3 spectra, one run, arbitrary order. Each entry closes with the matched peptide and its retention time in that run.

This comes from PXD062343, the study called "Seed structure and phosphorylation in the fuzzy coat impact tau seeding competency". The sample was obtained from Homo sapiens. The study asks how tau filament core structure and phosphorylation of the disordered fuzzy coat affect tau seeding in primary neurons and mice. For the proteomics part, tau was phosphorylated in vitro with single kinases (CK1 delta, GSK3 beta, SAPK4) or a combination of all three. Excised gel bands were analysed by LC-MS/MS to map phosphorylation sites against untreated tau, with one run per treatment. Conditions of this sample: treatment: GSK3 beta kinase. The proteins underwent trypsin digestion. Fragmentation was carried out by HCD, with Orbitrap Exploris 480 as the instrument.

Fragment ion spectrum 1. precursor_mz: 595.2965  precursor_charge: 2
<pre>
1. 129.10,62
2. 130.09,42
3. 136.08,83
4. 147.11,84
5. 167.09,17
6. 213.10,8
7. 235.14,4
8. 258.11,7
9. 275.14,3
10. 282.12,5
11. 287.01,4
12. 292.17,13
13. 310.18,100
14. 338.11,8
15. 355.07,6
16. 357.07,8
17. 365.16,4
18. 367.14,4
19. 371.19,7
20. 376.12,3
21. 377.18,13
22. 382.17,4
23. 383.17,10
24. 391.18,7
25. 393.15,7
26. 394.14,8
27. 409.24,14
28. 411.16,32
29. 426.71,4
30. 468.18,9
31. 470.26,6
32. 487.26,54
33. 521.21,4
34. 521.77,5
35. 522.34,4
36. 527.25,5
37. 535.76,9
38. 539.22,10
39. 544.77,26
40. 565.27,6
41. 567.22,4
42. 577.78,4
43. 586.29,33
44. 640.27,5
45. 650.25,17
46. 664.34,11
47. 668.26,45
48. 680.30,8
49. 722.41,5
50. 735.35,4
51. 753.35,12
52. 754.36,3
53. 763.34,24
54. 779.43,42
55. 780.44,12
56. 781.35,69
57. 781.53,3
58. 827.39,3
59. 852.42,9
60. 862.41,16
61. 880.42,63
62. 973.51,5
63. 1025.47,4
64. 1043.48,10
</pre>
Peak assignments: 147.11 -> y1+ | 310.18 -> y2+ | 409.24 -> y3+ | 722.41 -> y6+ | 779.43 -> y7+ | 973.51 -> y8+ | 487.26 -> y8++ | 544.77 -> y9++ | 411.16 -> b3+ | 468.18 -> b4+ | 539.22 -> b5+ | 668.26 -> b6+ | 781.35 -> b7+ | 391.18 -> b7++ | 880.42 -> b8+ | 1043.48 -> b9+ | 129.10 -> y1-H2O+ | 130.09 -> y1-NH3+ | 292.17 -> y2-H2O+ | 535.76 -> y9-H2O++ | 393.15 -> b3-H2O+ | 521.21 -> b5-H2O+ | 650.25 -> b6-H2O+ | 763.34 -> b7-H2O+ | 382.17 -> b7-H2O++ | 862.41 -> b8-H2O+ | 1025.47 -> b9-H2O+ | 383.17 -> a3+ | 640.27 -> a6+ | 753.35 -> a7+ | 852.42 -> a8+ | 586.29 -> prec-H2O++ | 258.11 -> internal GAE | 367.14 -> internal DH(cam)G | 371.19 -> internal GAEI | 136.08 -> Y immonium
Candidate peptides:
- TDH(cam)GAEIVYK	90%
Retention time: 14.9 min

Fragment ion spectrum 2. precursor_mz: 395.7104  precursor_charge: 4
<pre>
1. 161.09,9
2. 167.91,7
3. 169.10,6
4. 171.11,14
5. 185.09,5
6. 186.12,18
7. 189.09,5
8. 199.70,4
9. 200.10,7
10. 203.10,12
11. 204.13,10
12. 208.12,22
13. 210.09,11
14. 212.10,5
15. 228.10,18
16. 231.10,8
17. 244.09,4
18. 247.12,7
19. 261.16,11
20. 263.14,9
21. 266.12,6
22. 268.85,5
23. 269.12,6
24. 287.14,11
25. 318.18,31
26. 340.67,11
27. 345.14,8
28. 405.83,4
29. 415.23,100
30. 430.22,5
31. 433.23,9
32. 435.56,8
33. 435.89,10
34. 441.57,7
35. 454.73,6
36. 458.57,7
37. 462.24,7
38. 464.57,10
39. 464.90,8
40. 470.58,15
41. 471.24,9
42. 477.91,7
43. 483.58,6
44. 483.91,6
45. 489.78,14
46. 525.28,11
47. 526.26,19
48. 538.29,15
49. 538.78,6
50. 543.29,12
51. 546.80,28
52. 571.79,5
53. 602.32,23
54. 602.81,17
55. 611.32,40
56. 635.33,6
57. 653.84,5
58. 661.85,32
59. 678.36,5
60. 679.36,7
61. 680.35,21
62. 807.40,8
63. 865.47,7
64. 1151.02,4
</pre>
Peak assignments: 204.13 -> y2+ | 261.16 -> y3+ | 318.18 -> y4+ | 415.23 -> y5+ | 208.12 -> y5++ | 543.29 -> y6+ | 680.35 -> y7+ | 340.67 -> y7++ | 865.47 -> y8+ | 433.23 -> y8++ | 489.78 -> y9++ | 546.80 -> y10++ | 611.32 -> y11++ | 661.85 -> y12++ | 441.57 -> y12+++ | 470.58 -> y13+++ | 171.11 -> b2+ | 186.12 -> y2-H2O+ | 526.26 -> y6-NH3+ | 538.29 -> y10-NH3++ | 602.32 -> y11-H2O++ | 602.81 -> y11-NH3++ | 161.09 -> internal ST-CO | 189.09 -> internal ST | 203.10 -> internal TE-CO | 212.10 -> internal PGG | 231.10 -> internal TE | 244.09 -> internal EN | 266.12 -> internal HQ | 269.12 -> internal PGGG
Candidate peptides:
- IGSTENLK(cam)HQPGGGK	90%
Retention time: 11.0 min

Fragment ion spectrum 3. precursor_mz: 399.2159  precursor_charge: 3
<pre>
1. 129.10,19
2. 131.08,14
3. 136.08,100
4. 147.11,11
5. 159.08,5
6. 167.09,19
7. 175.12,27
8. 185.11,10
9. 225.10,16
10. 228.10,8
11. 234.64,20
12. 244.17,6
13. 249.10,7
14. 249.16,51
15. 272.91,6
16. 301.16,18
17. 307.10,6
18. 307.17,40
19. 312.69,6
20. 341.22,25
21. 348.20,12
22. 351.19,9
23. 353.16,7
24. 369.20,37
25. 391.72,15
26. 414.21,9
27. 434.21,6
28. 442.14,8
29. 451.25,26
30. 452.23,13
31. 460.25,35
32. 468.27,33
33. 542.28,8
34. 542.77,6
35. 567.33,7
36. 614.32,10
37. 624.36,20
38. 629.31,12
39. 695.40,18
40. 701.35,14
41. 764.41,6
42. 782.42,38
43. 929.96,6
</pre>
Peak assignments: 175.12 -> y1+ | 369.20 -> y2+ | 185.11 -> y2++ | 468.27 -> y3+ | 234.64 -> y3++ | 567.33 -> y4+ | 624.36 -> y5+ | 695.40 -> y6+ | 348.20 -> y6++ | 782.42 -> y7+ | 391.72 -> y7++ | 460.25 -> y8++ | 307.17 -> y8+++ | 414.21 -> b3+ | 629.31 -> b6+ | 351.19 -> y2-H2O+ | 451.25 -> y3-NH3+ | 764.41 -> y7-H2O+ | 249.16 -> a2+ | 131.08 -> internal SA-CO | 159.08 -> internal SA | 225.10 -> internal HS | 353.16 -> internal HSAG | 136.08 -> Y immonium
Candidate peptides:
- YIHSAGVVH(cam)R	90%
Retention time: 11.6 min